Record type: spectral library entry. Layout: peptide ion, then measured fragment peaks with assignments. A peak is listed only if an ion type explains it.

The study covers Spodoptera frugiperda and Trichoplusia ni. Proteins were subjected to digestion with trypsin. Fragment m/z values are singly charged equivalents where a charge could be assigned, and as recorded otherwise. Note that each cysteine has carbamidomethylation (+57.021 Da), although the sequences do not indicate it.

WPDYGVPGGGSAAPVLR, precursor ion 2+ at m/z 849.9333
136.076 = 3.8 <immonium Y>
158.092 = 1.1 <y1-NH3>
159.092 = 9.3 <immonium W>
175.119 = 6.5 <y1>
185.092 = 1.1 <internal PD-CO>
197.128 = 1.2 <internal VP>
212.103 = 1.2 <internal PGG>
213.087 = 7.2 <internal PD>
221.092 = 1.7 <internal YG>
230.113 = 1.9 <internal SAA>
256.143 = 2.3 <a2>
271.173 = 1.6 <y2-NH3>
284.142 = 1.5 <b2>
320.160 = 1.9 <internal YGV>
336.117 = 2.2 <internal DYG>
376.149 = 5.6 <internal PDY>
399.165 = 4.1 <b3>
433.171 = 9.3 <internal PDYG>
467.298 = 2.6 <y4-NH3>
484.324 = 3.9 <y4>
532.240 = 6.5 <internal PDYGV>
555.360 = 1.7 <y5>
591.254 = 2.5 <a5>
619.250 = 1.5 <b5>
626.400 = 1.2 <y6>
690.323 = 7.2 <a6>
713.433 = 1.0 <y7>
718.321 = 1.8 <b6>
770.451 = 1.6 <y8>
827.473 = 2.7 <y9>
884.493 = 5.7 <y10>
963.536 = 1.6 <y11-H2O>
964.524 = 3.5 <y11-NH3>
981.546 = 100.0 <y11>
1080.617 = 3.4 <y12>
1137.637 = 10.2 <y13>
1300.701 = 5.9 <y14>
1415.725 = 4.9 <y15>
1512.782 = 3.0 <y16>
ID confidence: firm, 99%